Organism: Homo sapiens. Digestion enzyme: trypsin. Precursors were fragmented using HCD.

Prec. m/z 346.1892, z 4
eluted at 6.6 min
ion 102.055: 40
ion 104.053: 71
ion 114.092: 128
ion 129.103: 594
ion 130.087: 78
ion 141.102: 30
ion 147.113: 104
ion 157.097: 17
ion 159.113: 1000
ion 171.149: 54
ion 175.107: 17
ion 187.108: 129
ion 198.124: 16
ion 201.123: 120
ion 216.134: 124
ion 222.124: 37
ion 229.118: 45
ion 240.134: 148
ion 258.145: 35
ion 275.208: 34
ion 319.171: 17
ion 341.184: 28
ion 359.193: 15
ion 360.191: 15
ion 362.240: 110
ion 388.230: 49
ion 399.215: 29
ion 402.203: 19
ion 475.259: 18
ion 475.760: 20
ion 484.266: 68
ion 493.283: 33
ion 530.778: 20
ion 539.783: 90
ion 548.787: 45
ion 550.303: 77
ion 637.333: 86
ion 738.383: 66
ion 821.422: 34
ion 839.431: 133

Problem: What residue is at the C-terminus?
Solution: Lysine [K].

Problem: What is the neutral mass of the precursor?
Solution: Applying (m/z − 1.00728) × 4 yields 1380.728 Da.

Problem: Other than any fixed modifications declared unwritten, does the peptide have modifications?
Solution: No, none.

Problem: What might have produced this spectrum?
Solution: SVVEKTTSGMSKK
Probability: 99%

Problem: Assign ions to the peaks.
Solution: 102.06 is immonium E, 104.05 is immonium M, 129.10 is y(1)-H2O, 130.09 is y(1)-NH3, 147.11 is y(1), 159.11 is a(2), 187.11 is b(2), 198.12 is SK-H2O internal, 201.12 is VE-CO internal, 216.13 is SK internal, 229.12 is VE internal, 240.13 is EK-H2O internal, 258.15 is EK internal, 275.21 is y(2), 319.17 is y(6)++, 341.18 is EKT-H2O internal, 359.19 is EKT internal, 362.24 is y(3), 399.22 is y(11)+++, 475.26 is y(9)-H2O++, 475.76 is y(9)-H2O++ isotope, 484.27 is y(9)++, 493.28 is y(4), 539.78 is y(10)-H2O++, 548.79 is y(10)++, 550.30 is y(5), 637.33 is y(6), 738.38 is y(7), 821.42 is y(8)-H2O, 839.43 is y(8)

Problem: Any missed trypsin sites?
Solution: Missed after K5 and K12; count 2.

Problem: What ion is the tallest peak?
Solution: m/z 159.113 is identified as a(2), representing the first 2 residues (SV), charge 1+, minus CO.